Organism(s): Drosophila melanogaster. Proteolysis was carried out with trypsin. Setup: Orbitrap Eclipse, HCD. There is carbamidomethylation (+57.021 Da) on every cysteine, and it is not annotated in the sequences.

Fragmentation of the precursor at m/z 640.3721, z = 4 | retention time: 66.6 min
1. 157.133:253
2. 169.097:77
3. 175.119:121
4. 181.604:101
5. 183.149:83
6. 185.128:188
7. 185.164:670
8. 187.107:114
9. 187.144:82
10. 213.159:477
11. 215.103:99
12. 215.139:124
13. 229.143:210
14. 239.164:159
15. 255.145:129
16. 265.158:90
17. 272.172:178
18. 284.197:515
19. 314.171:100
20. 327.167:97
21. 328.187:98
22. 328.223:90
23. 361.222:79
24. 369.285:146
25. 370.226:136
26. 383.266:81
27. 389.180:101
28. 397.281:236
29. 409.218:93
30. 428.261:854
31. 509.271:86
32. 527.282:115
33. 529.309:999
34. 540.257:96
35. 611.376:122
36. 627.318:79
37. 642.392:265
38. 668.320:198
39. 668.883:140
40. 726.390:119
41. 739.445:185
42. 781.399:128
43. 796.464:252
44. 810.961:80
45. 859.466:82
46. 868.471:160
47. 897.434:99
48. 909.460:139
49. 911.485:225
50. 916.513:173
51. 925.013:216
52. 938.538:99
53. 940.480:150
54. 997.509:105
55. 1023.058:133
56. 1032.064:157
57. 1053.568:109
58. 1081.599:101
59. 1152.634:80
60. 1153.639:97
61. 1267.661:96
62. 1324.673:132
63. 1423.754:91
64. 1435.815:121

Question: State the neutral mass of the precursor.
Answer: 2557.459 Da = 4 × (m/z − 1.00728).

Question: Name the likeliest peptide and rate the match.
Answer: LVAIVDVIDQNRVLVDGPLTGVPR - 99%

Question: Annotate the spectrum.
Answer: 157.133 int AI-CO; 175.119 y1; 185.128 int AI; 185.164 a2; 187.107 int VD-CO; 187.144 int LT-CO; 213.159 b2; 215.103 int VD; 215.139 int LT; 255.145 y2-NH3; 265.158 y5^2; 272.172 y2; 284.197 b3; 314.171 int VDV; 328.187 int IVD; 361.222 y7-H2O^2; 369.285 a4; 370.226 y7^2; 383.266 int VAIV; 397.281 b4; 428.261 y4; 529.309 y5; 611.376 b6; 642.392 y6; 668.883 b12^2; 739.445 y7; 796.464 y8; 810.961 y15^2; 859.466 y16-H2O^2; 868.471 y16^2; 911.485 y9; 925.013 y17^2; 1023.058 y19-H2O^2; 1032.064 y19^2; 1081.599 y20^2; 1435.815 b13

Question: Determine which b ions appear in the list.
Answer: b2, b3, b4, b6, b12 and b13.